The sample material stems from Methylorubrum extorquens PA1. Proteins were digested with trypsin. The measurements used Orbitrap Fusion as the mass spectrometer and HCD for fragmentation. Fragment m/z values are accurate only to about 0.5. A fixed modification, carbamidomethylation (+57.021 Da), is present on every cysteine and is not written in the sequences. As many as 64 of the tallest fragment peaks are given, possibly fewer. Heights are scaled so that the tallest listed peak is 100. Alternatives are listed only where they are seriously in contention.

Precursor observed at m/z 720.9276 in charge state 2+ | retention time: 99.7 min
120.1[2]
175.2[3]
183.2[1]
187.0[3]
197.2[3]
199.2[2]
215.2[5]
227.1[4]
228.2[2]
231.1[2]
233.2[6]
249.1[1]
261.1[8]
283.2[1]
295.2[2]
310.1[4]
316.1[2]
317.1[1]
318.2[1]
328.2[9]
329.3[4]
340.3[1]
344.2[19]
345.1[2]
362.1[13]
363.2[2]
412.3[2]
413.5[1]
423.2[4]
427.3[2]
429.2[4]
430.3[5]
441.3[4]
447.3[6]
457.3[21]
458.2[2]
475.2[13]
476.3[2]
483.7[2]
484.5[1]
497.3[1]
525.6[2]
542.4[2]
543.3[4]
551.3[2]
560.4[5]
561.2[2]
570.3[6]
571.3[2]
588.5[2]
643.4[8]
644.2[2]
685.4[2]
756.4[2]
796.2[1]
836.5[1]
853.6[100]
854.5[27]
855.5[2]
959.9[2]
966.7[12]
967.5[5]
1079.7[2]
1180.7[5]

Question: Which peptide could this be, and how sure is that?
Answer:
- LFTLLPLPEIER (firm)

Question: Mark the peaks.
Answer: immonium F = 120.1 | y1 = 175.2 | a2 = 233.2 | b2 = 261.1 | b3-H2O = 344.2 | b3 = 362.1 | b3 M+1 = 363.2 | y7(2+) = 427.3 | a4 = 447.3 | b4-H2O = 457.3 | b4-H2O M+1 = 458.2 | b4 = 475.2 | b4 M+1 = 476.3 | a5 = 560.4 | b5-H2O = 570.3 | b5-H2O M+1 = 571.3 | b5 = 588.5 | y5 = 643.4 | y5 M+1 = 644.2 | y7 = 853.6 | y7 M+1 = 854.5 | y8 = 966.7 | y8 M+1 = 967.5 | y9 = 1079.7 | y10 = 1180.7

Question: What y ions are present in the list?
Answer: y1, y5, y7, y8, y9 and y10.